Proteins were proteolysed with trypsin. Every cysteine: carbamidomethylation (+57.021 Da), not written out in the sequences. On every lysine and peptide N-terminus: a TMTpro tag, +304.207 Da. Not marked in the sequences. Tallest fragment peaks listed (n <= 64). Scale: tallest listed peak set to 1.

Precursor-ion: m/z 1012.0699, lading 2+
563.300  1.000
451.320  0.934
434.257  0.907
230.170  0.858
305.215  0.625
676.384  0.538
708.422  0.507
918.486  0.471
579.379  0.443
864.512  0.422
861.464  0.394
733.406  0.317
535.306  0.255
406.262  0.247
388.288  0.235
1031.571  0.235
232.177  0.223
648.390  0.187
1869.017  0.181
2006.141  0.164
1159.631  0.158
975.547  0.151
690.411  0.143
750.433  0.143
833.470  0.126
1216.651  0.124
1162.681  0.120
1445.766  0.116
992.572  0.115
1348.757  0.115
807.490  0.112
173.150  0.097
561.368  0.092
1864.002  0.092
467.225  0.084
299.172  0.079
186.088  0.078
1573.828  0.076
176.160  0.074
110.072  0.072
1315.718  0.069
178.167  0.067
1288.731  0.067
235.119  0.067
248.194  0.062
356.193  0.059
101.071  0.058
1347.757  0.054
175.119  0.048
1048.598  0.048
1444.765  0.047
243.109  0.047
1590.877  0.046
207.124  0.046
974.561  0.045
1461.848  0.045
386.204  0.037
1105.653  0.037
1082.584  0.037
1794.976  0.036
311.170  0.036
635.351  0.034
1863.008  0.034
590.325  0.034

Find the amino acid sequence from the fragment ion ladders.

From precursor m/z 1012.0699 and charge 2+, the neutral mass comes to 2022.125 Da.

With water plus a proton (19.018) as the starting point, the y ladder from the C-terminus reads:
y1 451.320: +432.302 = K(+304.21)
y2 579.379: +128.059 = Q
y3 708.422: +129.043 = E
y4 807.490: +99.068 = V
y5 864.512: +57.022 = G
y6 992.572: +128.060 = Q
y7 1105.653: +113.081 = L/I
y8 1162.681: +57.028 = G
y10 1347.757: +185.076 = a gap that fits A + N, or G + Q (order open)
The gap from the last y ion to the whole peptide (MH+) is 675.38, which corresponds to a gap of unknown composition

Reading from the N-terminal end, the b series starts at a proton (1.007):
b1 434.257: +433.250 = E with the terminal +304.21
b2 563.300: +129.043 = E
b3 676.384: +113.084 = L/I
b4 733.406: +57.022 = G
b5 861.464: +128.058 = Q
b6 918.486: +57.022 = G
b7 1031.571: +113.085 = L/I
b8 1159.631: +128.060 = Q
b9 1216.651: +57.020 = G
b10 1315.718: +99.067 = V
b11 1444.765: +129.047 = E
Gap between the last b ion and the whole peptide (MH+, less water): 560.36 = a gap that fits K(+304.21) + Q (order open)

Match = EELGQGLQGVEQK, mass (calc.) = 2022.124 Da. The steps do not tell L from I, so the letters chosen there are not shown by the ladders.

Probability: 99%
Assigned peaks: {"immonium Q": 101.071, "GQ internal": 186.088, "GQG internal": 243.109, "LGQ internal": 299.172, "tag ion": 305.215, "LGQG internal": 356.193, "a1+": 406.262, "b1+": 434.257, "y1+": 451.320, "a2+": 535.306, "y2-H2O+": 561.368, "b2+": 563.300, "y2+": 579.379, "a3+": 648.390, "b3+": 676.384, "y3-H2O+": 690.411, "y3+": 708.422, "b4+": 733.406, "y4+": 807.490, "a5+": 833.470, "b5+": 861.464, "y5+": 864.512, "b6+": 918.486, "y6-H2O+": 974.561, "y6-NH3+": 975.547, "y6+": 992.572, "b7+": 1031.571, "y7+": 1105.653, "b8+": 1159.631, "y8+": 1162.681, "b9+": 1216.651, "b10+": 1315.718, "y10+": 1347.757, "b11+": 1444.765}